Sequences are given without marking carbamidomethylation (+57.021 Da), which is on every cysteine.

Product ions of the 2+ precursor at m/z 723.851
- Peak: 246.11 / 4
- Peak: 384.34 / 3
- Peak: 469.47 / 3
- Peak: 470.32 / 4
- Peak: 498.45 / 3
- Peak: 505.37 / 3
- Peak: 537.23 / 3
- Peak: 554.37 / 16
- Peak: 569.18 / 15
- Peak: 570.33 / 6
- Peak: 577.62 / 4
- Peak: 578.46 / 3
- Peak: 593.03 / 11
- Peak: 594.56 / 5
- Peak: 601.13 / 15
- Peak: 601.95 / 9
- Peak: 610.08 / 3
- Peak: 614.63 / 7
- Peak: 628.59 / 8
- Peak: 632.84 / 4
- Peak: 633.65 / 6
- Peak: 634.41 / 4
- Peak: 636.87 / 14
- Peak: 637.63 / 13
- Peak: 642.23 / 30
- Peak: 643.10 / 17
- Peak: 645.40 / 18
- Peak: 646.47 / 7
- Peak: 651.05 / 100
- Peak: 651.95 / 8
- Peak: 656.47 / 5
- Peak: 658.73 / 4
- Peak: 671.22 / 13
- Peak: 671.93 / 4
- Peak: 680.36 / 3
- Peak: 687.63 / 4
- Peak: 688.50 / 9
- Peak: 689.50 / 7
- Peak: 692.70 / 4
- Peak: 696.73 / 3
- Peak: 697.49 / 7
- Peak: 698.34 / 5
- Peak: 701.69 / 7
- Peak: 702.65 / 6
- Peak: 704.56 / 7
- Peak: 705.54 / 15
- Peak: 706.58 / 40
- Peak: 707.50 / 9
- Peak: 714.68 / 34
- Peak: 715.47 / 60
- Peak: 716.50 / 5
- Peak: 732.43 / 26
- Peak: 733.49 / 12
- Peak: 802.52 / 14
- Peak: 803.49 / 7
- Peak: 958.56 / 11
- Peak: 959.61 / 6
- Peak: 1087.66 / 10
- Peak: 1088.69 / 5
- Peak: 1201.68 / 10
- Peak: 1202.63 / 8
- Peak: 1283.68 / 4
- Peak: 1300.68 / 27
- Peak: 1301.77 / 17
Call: LNRNFSPEENVQ
Certainty: 99%
PTMs: none | Monoisotopic mass: 1445.6899 Da | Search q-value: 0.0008 | Protein's organism: Bacillus subtilis | Measured neutral mass: 1445.687 Da | Termini: one end was not made by the enzyme
Marked peaks:
- Peak: 246.11 / 4 y2
- Peak: 384.34 / 3 b3
- Peak: 469.47 / 3 unassigned
- Peak: 470.32 / 4 a4
- Peak: 498.45 / 3 b4
- Peak: 505.37 / 3 unassigned
- Peak: 537.23 / 3 unassigned
- Peak: 554.37 / 16 unassigned
- Peak: 569.18 / 15 unassigned
- Peak: 570.33 / 6 unassigned
- Peak: 577.62 / 4 unassigned
- Peak: 578.46 / 3 unassigned
- Peak: 593.03 / 11 unassigned
- Peak: 594.56 / 5 unassigned
- Peak: 601.13 / 15 unassigned
- Peak: 601.95 / 9 unassigned
- Peak: 610.08 / 3 unassigned
- Peak: 614.63 / 7 unassigned
- Peak: 628.59 / 8 unassigned
- Peak: 632.84 / 4 unassigned
- Peak: 633.65 / 6 unassigned
- Peak: 634.41 / 4 unassigned
- Peak: 636.87 / 14 unassigned
- Peak: 637.63 / 13 unassigned
- Peak: 642.23 / 30 unassigned
- Peak: 643.10 / 17 unassigned
- Peak: 645.40 / 18 b5
- Peak: 646.47 / 7 b5 13C
- Peak: 651.05 / 100 b11++
- Peak: 651.95 / 8 unassigned
- Peak: 656.47 / 5 unassigned
- Peak: 658.73 / 4 unassigned
- Peak: 671.22 / 13 unassigned
- Peak: 671.93 / 4 unassigned
- Peak: 680.36 / 3 unassigned
- Peak: 687.63 / 4 unassigned
- Peak: 688.50 / 9 unassigned
- Peak: 689.50 / 7 unassigned
- Peak: 692.70 / 4 unassigned
- Peak: 696.73 / 3 unassigned
- Peak: 697.49 / 7 y6-H2O
- Peak: 698.34 / 5 unassigned
- Peak: 701.69 / 7 unassigned
- Peak: 702.65 / 6 unassigned
- Peak: 704.56 / 7 a6
- Peak: 705.54 / 15 unassigned
- Peak: 706.58 / 40 unassigned
- Peak: 707.50 / 9 unassigned
- Peak: 714.68 / 34 parent-H2O++
- Peak: 715.47 / 60 unassigned
- Peak: 716.50 / 5 unassigned
- Peak: 732.43 / 26 b6
- Peak: 733.49 / 12 b6 13C
- Peak: 802.52 / 14 y7
- Peak: 803.49 / 7 y7 13C
- Peak: 958.56 / 11 b8
- Peak: 959.61 / 6 b8 13C
- Peak: 1087.66 / 10 b9
- Peak: 1088.69 / 5 b9 13C
- Peak: 1201.68 / 10 b10
- Peak: 1202.63 / 8 unassigned
- Peak: 1283.68 / 4 b11-NH3
- Peak: 1300.68 / 27 b11
- Peak: 1301.77 / 17 b11 13C

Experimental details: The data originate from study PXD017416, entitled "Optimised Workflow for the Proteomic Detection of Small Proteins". Organism: Bacillus subtilis subsp. subtilis str. 168. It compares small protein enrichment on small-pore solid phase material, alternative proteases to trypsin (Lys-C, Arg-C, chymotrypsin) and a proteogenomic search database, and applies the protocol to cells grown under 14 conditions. Sample conditions: strain: 168 trp+; material: cells (intracellular proteins); extract: Lys-C digest; method: LTQ Orbitrap Elite, CID. Proteins were digested with trypsin. Frag. method: CID. MS2 resolution: low (0.5 m/z tolerance).